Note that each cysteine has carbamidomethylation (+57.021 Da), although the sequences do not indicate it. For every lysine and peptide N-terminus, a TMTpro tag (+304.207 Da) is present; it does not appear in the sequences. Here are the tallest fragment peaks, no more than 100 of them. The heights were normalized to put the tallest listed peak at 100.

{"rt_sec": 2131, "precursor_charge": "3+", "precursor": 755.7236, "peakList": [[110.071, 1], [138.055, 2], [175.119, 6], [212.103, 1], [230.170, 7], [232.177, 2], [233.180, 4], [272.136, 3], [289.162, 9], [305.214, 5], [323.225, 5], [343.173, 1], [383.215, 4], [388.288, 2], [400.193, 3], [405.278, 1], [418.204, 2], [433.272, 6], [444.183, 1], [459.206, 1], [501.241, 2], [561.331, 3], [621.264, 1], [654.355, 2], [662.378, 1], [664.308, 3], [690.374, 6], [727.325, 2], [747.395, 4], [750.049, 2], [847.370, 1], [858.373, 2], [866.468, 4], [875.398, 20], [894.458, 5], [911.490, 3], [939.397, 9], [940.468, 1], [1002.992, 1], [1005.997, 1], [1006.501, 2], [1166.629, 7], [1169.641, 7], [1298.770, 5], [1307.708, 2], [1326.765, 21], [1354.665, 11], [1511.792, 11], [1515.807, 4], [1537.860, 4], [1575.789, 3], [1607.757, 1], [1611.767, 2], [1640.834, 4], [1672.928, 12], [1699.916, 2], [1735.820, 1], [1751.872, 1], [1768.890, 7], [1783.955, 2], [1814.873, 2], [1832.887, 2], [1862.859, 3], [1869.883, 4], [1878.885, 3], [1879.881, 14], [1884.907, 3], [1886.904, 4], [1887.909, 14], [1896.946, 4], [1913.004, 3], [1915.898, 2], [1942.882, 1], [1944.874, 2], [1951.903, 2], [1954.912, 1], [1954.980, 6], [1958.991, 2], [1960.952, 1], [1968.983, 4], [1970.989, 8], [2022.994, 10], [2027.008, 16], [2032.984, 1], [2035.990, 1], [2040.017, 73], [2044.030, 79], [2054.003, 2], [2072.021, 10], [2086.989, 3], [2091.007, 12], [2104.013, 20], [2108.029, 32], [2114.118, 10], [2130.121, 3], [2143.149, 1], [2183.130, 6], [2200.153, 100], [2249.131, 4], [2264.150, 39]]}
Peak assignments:
1326.765 b6
875.398 y7-CH4SO
1511.792 y10-CH4SO
1354.665 y8-NH3
289.162 y2
939.397 y7
1768.890 y12-CH4SO
433.272 b1
690.374 b3
175.119 y1
305.214 intact tag
1298.770 a6
894.458 b5
1537.860 b8
1640.834 y11-CH4SO
866.468 a5
747.395 b4
400.193 y3-H2O
272.136 y2-NH3
561.331 b2
1913.004 b11-CH4SO
1575.789 y10
664.308 y5-CH4SO
1958.991 b11-H2O
1832.887 y12
1814.873 y12-H2O
501.241 y4-CH4SO
1307.708 y8-CH4SO
750.049 p-NH3^3
418.204 y3
1783.955 b10-CH4SO
405.278 a1
662.378 a3
Suggested sequence: QQEGFKPNYM[Oxidation]ENR
Estimated confidence: very high, 99%
Other possibilities: none in contention
Modifications: oxidation on M10 | Calculated monoisotopic mass: 2264.1505 Da | Explained intensity: 23% | Source protein: Paraspeckle component 1 (Pspc1, Q4KLH4) | Species: Rattus norvegicus | Neutral mass: 2264.149 Da | Residues whose order the peaks leave open: P7-N8, Y9-M10

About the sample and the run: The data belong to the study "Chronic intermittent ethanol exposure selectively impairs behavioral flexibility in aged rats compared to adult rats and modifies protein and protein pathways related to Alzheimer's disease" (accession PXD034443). organism=Rattus norvegicus. The digest was prepared with trypsin. The mass spectrometer was Q Exactive HF.